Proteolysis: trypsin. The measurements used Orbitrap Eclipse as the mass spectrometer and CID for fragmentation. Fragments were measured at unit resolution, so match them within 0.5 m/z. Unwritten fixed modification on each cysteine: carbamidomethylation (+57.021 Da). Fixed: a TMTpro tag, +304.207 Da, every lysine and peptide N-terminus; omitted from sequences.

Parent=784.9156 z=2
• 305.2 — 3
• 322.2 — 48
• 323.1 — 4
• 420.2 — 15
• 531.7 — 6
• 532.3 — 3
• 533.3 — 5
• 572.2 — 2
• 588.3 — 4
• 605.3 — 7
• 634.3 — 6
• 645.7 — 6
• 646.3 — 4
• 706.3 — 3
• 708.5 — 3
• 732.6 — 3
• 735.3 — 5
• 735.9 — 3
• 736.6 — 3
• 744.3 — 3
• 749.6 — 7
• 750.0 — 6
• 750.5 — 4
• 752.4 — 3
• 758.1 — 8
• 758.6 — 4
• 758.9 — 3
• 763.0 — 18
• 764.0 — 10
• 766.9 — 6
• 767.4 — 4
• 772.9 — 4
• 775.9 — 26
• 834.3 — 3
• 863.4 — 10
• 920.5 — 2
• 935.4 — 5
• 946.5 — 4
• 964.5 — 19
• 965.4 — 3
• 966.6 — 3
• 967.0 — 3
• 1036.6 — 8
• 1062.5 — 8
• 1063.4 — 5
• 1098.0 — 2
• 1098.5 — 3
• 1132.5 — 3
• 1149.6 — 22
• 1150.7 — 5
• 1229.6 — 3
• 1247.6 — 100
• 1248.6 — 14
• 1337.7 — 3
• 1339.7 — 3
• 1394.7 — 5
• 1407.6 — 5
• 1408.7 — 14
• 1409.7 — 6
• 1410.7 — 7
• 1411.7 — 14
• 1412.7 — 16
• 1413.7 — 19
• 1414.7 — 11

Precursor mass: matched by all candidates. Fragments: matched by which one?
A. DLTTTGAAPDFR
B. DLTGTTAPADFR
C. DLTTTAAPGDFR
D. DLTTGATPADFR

DLTTGATPADFR, option D. For the b and y ions, the match counts are 14 for A, 12 for B, 12 for C and 16 for D.

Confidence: 99%
Fragment assignments: 322.2: y2; 605.3: y5; 706.3: y6; 834.3: y8; 935.4: y9; 1036.6: y10; 1149.6: y11; 420.2: b1; 533.3: b2; 634.3: b3; 735.3: b4; 863.4: b6; 964.5: b7; 1247.6: b10; 1394.7: b11; 305.2: y2-NH3; 588.3: y5-NH3; 946.5: b7-H2O; 1229.6: b10-H2O; 775.9: precursor-H2O 2+; 965.4: b7 13C; 1150.7: y11 13C; 1248.6: b10 13C